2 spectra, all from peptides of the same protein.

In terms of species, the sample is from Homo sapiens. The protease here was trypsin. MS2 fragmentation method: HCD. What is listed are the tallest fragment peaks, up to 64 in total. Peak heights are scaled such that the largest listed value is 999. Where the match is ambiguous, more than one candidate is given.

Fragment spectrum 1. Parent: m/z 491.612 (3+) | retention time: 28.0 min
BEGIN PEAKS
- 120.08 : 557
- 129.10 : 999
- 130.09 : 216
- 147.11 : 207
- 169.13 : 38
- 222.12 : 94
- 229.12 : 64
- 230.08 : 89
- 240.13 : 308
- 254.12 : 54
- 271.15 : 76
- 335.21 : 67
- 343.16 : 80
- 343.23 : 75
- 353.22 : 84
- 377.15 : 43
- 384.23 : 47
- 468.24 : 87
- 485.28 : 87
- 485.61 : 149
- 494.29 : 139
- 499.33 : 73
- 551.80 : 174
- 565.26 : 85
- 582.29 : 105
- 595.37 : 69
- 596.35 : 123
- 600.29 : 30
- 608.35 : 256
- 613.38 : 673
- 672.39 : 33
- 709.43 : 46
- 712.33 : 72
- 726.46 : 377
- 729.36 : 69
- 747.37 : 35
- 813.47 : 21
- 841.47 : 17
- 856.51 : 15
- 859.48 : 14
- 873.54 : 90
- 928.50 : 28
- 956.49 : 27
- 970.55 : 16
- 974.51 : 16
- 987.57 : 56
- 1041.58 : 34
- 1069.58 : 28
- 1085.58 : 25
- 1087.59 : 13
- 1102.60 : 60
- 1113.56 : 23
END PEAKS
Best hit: EKLDNFINRPVK
Conf.: 99%
Could also be: nothing close
Identified fragments:
- y1, 147.11
- y3, 343.23
- y4, 499.33
- y5, 613.38
- y6, 726.46
- y7, 873.54
- y8, 987.57
- y8(2+), 494.29
- y9, 1102.60
- y9(2+), 551.80
- y10(2+), 608.35
- y11(2+), 672.39
- b6, 747.37
- y1-18, 129.10
- y1-17, 130.09
- y5-17, 596.35
- y6-17, 709.43
- y7-17, 856.51
- y8-17, 970.55
- y9-17, 1085.58
- b2-18, 240.13
- b3-18, 353.22
- b4-18, 468.24
- b5-18, 582.29
- b6-18, 729.36
- b9-17, 1113.56
- precursor-18(3+), 485.61
- internal LD, 229.12
- internal DN, 230.08
- internal NR, 271.15
- internal LDN, 343.16
- internal DNF, 377.15
- internal INR, 384.23
- Imm-F, 120.08

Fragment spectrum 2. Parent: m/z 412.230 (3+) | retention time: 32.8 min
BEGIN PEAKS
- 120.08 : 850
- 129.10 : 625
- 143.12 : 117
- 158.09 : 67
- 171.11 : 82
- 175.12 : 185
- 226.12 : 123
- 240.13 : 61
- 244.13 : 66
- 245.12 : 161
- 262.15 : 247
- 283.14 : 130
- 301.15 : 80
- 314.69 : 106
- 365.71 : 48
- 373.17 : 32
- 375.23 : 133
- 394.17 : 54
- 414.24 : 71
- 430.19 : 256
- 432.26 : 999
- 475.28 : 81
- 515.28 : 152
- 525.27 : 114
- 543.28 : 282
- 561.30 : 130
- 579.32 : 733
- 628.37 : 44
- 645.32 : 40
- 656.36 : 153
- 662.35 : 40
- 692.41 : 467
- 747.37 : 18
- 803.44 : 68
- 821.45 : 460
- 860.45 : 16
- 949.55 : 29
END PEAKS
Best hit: IGDKEIFGISR
Conf.: 99%
Could also be: nothing close
Identified fragments:
- y1, 175.12
- y2, 262.15
- y3, 375.23
- y4, 432.26
- y5, 579.32
- y6, 692.41
- y7, 821.45
- y8, 949.55
- y8(2+), 475.28
- y10(2+), 561.30
- b2, 171.11
- b4, 414.24
- b5, 543.28
- b6, 656.36
- b8, 860.45
- y1-17, 158.09
- y2-17, 245.12
- b5-18, 525.27
- a2, 143.12
- a5, 515.28
- a6, 628.37
- internal DK, 244.13
- internal GDK, 301.15
- internal DKE, 373.17
- internal GDKE, 430.19
- Imm-F, 120.08

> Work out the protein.
Bifunctional ligase/repressor BirA (birA, P06709, Escherichia coli).

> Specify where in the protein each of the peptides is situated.
EKLDNFINRPVK (266-277), IGDKEIFGISR (280-290).

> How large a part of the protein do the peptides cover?
Coverage = 23/321 residues = 7%.